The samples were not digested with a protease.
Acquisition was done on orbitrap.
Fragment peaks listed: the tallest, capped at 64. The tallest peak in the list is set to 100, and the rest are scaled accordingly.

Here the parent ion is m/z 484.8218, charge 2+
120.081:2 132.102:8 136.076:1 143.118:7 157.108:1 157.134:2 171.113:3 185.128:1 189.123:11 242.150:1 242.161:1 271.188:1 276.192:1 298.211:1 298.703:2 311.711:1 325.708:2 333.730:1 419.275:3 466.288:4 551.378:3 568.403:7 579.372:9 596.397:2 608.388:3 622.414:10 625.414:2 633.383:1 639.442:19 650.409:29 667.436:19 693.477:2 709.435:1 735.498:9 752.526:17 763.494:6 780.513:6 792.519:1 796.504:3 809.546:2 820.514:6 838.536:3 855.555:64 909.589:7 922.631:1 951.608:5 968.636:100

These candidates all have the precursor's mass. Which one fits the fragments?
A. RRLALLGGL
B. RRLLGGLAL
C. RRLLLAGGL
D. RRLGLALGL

D, which is RRLGLALGL. b and y ions matched in the spectrum: 4 for A, 4 for B, 4 for C and 8 for D.

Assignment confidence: 0.99
Fragment ions: 132.102 y1 | 171.113 y2-H2O | 189.123 y2 | 242.150 internal-GLA | 242.161 b4(2+) | 298.211 internal-LAL | 298.703 b5(2+) | 325.708 b6-NH3(2+) | 419.275 b8(2+) | 466.288 b4-NH3 | 568.403 a5 | 579.372 b5-NH3 | 596.397 b5 | 639.442 a6 | 650.409 b6-NH3 | 667.436 b6 | 752.526 a7 | 763.494 b7-NH3 | 780.513 b7 | 820.514 b8-NH3 | 968.636 precursor